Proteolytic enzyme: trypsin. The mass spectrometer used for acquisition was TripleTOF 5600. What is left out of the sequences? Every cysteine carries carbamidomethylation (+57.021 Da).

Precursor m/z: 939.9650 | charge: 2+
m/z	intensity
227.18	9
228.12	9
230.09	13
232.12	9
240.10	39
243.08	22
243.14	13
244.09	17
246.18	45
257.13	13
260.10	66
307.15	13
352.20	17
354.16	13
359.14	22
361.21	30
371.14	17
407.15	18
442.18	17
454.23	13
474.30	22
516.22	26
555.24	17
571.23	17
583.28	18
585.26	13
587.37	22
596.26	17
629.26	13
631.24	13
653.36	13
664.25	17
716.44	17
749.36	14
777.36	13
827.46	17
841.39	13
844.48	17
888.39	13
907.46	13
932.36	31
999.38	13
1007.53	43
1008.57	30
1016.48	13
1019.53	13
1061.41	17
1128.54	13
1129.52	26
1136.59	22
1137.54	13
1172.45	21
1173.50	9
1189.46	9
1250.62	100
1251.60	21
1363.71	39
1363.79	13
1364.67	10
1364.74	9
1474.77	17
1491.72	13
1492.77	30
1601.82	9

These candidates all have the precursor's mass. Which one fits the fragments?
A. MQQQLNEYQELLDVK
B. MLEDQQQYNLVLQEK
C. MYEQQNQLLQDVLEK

A. Matched b and y ion counts: 11 for A, 0 for B and 1 for C.

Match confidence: almost certain
Peak identities: 243.08 [b2-NH3], 244.09 [int. NE], 246.18 [y2], 260.10 [b2], 361.21 [y3], 371.14 [b3-NH3], 474.30 [y4], 516.22 [b4], 587.37 [y5], 827.46 [y7-NH3], 844.48 [y7], 1007.53 [y8], 1136.59 [y9], 1250.62 [y10], 1363.71 [y11], 1474.77 [y12-NH3], 1601.82 [y13-H2O]